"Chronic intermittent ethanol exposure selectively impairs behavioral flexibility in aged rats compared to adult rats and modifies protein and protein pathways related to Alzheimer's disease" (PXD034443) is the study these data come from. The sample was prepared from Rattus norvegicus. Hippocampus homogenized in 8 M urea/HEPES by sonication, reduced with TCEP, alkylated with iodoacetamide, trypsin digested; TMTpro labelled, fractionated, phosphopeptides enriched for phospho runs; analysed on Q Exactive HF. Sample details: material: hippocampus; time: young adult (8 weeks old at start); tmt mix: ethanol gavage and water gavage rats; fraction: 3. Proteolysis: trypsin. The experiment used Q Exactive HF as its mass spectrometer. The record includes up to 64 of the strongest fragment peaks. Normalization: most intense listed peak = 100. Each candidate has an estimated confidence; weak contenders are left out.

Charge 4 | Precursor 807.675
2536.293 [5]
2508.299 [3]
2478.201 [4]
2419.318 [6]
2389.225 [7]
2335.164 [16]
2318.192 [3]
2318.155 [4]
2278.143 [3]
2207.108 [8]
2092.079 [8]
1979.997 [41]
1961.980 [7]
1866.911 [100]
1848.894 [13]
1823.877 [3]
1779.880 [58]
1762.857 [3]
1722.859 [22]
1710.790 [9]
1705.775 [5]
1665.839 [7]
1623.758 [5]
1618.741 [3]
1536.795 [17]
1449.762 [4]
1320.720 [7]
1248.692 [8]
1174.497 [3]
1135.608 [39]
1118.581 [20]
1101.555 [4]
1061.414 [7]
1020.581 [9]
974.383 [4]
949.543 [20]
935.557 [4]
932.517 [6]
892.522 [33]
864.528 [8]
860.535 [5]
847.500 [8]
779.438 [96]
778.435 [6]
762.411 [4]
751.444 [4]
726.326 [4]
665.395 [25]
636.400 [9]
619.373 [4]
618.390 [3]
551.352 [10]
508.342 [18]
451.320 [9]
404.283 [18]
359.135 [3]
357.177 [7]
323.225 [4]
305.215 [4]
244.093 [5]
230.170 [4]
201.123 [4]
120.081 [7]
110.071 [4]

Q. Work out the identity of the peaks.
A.
mz,ion
451.320,y1+ +K[TMTpro]
508.342,y2+ +G
636.400,y3+ +Q
1320.720,y9+
1449.762,y10+ +E
1536.795,y11+ +S
1665.839,y12+ +E
1722.859,y13+ +G
1779.880,y14+ +G
1866.911,y15+ +S
1979.997,y16+ +L
404.283,b1+ +[TMTpro]-V
551.352,b2+ +F
665.395,b3+ +N
779.438,b4+ +N
892.522,b5+ +I
949.543,b6+ +G
1020.581,b7+ +A
1135.608,b8+ +D
1248.692,b9+ +L
618.390,y3-H2O+
619.373,y3-NH3+
1762.857,y14-NH3+
1848.894,y15-H2O+
1961.980,y16-H2O+
2318.155,y20-H2O+
762.411,b4-NH3+
932.517,b6-NH3+
1118.581,b8-NH3+
751.444,a4+
864.528,a5+
201.123,int. LS
244.093,int. EN
357.177,int. IGAD
120.081,immonium F
305.215,cleaved tag

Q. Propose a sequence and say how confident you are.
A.
  [TMTpro]-VFNNIGADLLSGGESENREDGLQGK[TMTpro] | 99%

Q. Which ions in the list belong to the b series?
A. b1, b2, b3, b4, b5, b6, b7, b8 and b9.

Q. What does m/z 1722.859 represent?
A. The peak at m/z 1722.859 belongs to y13+, i.e. the last 13 residues (GESENREDGLQGK), charge 1+.

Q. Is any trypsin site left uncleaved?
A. Uncut after R18; total 1.

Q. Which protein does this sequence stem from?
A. SCY1-like protein 2 (Scyl2, A0A0G2JVC2), residues 652 to 676.